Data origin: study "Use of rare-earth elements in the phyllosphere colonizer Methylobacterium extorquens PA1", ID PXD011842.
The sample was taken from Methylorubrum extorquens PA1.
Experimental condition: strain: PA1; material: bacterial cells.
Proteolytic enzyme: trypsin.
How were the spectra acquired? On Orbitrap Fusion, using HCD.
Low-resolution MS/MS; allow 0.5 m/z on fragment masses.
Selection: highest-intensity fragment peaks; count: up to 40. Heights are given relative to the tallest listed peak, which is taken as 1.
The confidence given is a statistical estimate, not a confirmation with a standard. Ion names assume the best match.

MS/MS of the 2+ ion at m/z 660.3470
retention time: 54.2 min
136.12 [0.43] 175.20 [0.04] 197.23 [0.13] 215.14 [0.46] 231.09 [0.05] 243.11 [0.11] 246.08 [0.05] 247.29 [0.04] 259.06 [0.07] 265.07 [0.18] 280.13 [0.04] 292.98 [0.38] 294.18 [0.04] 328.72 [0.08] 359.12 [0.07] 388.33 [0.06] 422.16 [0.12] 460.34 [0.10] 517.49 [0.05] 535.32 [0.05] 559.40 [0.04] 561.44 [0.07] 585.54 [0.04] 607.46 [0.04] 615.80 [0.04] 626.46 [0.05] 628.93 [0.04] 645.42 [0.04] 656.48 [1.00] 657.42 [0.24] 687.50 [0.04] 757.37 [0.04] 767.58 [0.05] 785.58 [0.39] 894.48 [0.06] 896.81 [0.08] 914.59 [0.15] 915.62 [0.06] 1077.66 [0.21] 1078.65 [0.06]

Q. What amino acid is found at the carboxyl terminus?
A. It is arginine (R).

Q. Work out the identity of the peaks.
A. y1 at 175.20, y2 at 246.08, y4 at 460.34, y5 at 559.40, y6 at 656.48, y6++ at 328.72, y7 at 785.58, y8 at 914.59, y9 at 1077.66, b2 at 243.11, b4 at 535.32, y7-H2O at 767.58, b3-H2O at 388.33, a2 at 215.14, imm(Y) at 136.12, y6 iso1 at 657.42, y8 iso1 at 915.62, y9 iso1 at 1078.65

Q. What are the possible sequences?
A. EIYEEPVTLAR, 99%

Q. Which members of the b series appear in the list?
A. b2 and b4.

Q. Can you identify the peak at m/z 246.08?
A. m/z: 246.08 | Ion: y2 | Description: the last 2 residues (AR), charge 1+